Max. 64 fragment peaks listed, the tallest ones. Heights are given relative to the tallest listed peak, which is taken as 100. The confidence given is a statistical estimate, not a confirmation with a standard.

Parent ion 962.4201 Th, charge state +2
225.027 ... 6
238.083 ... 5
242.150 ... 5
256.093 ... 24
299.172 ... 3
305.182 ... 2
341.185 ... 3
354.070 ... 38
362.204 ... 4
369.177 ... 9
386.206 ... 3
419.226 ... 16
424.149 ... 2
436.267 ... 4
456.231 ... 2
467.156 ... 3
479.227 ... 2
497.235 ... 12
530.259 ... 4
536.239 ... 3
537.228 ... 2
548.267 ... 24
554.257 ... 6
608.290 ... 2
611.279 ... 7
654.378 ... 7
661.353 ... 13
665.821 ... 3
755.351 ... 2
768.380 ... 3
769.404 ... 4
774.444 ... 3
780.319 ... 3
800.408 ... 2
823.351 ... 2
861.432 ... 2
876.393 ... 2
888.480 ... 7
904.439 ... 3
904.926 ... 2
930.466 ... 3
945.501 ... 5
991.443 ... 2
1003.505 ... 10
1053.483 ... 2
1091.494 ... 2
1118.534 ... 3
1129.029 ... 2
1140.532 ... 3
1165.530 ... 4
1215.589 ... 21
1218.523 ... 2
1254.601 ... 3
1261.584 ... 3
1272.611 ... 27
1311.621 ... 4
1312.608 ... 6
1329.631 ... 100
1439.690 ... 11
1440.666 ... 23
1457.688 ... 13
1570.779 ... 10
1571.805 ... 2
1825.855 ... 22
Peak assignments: 305.182 -> y3 | 362.204 -> y4 | 419.226 -> y5 | 548.267 -> y6 | 661.353 -> y7 | 774.444 -> y8 | 888.480 -> y9 | 1003.505 -> y10 | 1118.534 -> y11 | 1215.589 -> y12 | 1272.611 -> y13 | 1329.631 -> y14 | 1457.688 -> y15 | 1570.779 -> y16 | 225.027 -> b2 | 354.070 -> b3 | 467.156 -> b4 | 530.259 -> y6-H2O | 1254.601 -> y13-H2O | 1311.621 -> y14-H2O | 1312.608 -> y14-NH3 | 1439.690 -> y15-H2O | 1440.666 -> y15-NH3 | 256.093 -> b3-H3PO4 | 369.177 -> b4-H3PO4 | 497.235 -> b5-H3PO4 | 554.257 -> b6-H3PO4 | 611.279 -> b7-H3PO4 | 242.150 -> internal LQ | 299.172 -> internal LQG | 1571.805 -> y16 isotope
Assignment: S(ph)GELQGGPDDNLIEGGGTK [near certain]
Elemental formula: C75H123N22O35P; Intensity explained: 78%; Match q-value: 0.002; Organism: Homo sapiens; Precursor neutral mass: 1922.826 Da

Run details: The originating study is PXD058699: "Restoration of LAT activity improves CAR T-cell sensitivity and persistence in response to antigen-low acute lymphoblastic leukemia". The sample under study is from Homo sapiens. The protease here was trypsin. The mass spectrometer was Q Exactive HF-X. Processing: isotope clusters collapsed and converted to charge 1; other peaks left as measured.